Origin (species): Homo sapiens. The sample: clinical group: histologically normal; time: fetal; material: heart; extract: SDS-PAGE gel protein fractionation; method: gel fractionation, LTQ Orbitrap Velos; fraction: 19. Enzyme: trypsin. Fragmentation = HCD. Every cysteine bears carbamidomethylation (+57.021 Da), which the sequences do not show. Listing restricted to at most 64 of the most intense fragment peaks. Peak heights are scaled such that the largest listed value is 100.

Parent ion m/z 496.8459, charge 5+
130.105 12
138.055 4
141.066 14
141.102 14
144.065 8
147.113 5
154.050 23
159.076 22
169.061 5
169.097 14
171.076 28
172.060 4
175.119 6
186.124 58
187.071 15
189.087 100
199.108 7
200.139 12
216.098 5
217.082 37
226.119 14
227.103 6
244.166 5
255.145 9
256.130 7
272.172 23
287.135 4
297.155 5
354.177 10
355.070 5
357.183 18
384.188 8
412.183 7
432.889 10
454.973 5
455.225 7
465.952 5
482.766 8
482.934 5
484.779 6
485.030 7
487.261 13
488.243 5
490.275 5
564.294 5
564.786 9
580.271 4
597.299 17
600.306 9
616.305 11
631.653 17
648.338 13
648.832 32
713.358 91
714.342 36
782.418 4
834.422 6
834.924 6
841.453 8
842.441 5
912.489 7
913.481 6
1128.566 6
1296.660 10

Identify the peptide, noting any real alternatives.
SEGEGKPQGEGKPASQ(+0.98)AKPESQPR
How sure: almost certain
Close rivals: n/a

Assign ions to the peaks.
175.119: y1, 272.172: y2, 487.261: y4, 616.305: y5, 713.358: y6, 357.183: y6++, 841.453: y7, 912.489: y8, 1128.566: y10, 564.786: y10++, 600.306: y11++, 1296.660: y12, 648.832: y12++, 432.889: y12+++, 834.422: y16++, 631.653: y18+++, 217.082: b2, 255.145: y2-NH3, 189.087: a2, 141.066: AS-H2O internal, 141.102: PA-CO internal, 159.076: AS internal, 169.061: EG-H2O internal, 169.097: PA internal, 186.124: GK internal, 187.071: EG internal, 199.108: PE-CO internal, 200.139: AK internal, 216.098: SQ internal, 226.119: PQ internal, 227.103: PE internal, 256.130: PAS internal, 412.183: PQGE internal, 597.299: PQGEGK internal, 834.924: y16++ isotope

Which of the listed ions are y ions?
y1, y2, y4, y5, y6, y7, y8, y10, y11, y12, y16 and y18.

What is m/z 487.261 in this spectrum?
The signal at m/z 487.261 corresponds to y4, namely the last 4 residues (SQPR), charge 1+.